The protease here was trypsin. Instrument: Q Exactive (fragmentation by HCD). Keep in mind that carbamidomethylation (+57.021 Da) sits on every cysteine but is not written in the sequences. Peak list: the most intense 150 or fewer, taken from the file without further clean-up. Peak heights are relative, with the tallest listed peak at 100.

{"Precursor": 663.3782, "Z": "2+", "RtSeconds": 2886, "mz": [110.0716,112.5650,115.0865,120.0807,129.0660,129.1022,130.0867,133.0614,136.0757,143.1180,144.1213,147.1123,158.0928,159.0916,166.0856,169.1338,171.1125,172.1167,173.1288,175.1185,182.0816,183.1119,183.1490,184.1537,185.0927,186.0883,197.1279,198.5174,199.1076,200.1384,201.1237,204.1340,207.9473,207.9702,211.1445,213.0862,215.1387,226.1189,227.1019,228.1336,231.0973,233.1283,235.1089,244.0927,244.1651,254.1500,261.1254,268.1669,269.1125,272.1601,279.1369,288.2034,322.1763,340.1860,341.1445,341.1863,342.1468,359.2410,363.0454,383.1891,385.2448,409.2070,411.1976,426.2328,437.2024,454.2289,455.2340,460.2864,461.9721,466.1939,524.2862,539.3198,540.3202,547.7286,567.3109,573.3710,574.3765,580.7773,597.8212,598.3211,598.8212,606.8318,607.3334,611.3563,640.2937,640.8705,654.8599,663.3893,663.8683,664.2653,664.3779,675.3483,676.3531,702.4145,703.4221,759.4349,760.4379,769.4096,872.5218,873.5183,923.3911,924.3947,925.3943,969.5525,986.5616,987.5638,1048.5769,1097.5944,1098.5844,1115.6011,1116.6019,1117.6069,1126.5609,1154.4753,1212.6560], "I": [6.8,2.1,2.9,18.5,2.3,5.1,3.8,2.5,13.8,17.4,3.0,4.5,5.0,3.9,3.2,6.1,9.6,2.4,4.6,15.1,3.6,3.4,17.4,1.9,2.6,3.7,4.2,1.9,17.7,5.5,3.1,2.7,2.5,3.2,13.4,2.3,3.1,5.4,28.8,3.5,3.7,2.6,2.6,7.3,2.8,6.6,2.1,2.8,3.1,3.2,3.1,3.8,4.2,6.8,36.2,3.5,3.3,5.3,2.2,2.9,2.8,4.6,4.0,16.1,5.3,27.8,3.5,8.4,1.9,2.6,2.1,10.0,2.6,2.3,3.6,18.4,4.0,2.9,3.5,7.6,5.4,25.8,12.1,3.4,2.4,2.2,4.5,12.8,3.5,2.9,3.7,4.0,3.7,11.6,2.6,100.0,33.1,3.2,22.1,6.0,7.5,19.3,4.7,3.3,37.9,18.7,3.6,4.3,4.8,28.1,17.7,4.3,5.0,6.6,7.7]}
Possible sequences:
  LPENIGELTALR: 99%
PTMs: none; Chemical formula: C58H100N16O19; Error: +5.1 ppm; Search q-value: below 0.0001; Order taken from the database: none
Ion assignments:
143.1180 → int(IG-CO)
144.1213 → int(IG-CO) M+1
158.0928 → y_1-NH3
171.1125 → int(IG)
172.1167 → int(IG) M+1
175.1185 → y_1
183.1490 → a_2
184.1537 → a_2 M+1
197.1279 → int(LT-H2O)
199.1076 → int(PE-CO)
200.1384 → int(NI-CO)
211.1445 → b_2
215.1387 → int(LT)
227.1019 → int(PE)
228.1336 → int(NI)
244.0927 → int(EN)
288.2034 → y_2
322.1763 → b_3-H2O
340.1860 → b_3
341.1445 → int(PEN)
341.1863 → b_3 M+1
342.1468 → int(PEN) M+1
359.2410 → y_3
426.2328 → a_4
437.2024 → b_4-NH3
454.2289 → b_4
455.2340 → b_4 M+1
460.2864 → y_4
539.3198 → a_5
540.3202 → a_5 M+1
567.3109 → b_5
573.3710 → y_5
574.3765 → y_5 M+1
597.8212 → y_11-H2O++
598.3211 → y_11-NH3++
598.8212 → y_11-NH3++ M+1
606.8318 → y_11++
607.3334 → y_11++ M+1
640.2937 → int(PENIGE)
654.8599 → precursor-NH3++
702.4145 → y_6
703.4221 → y_6 M+1
759.4349 → y_7
760.4379 → y_7 M+1
872.5218 → y_8
873.5183 → y_8 M+1
986.5616 → y_9
987.5638 → y_9 M+1
1097.5944 → y_10-H2O
1098.5844 → y_10-NH3
1115.6011 → y_10
1116.6019 → y_10 M+1
1117.6069 → y_10 M+2
1212.6560 → y_11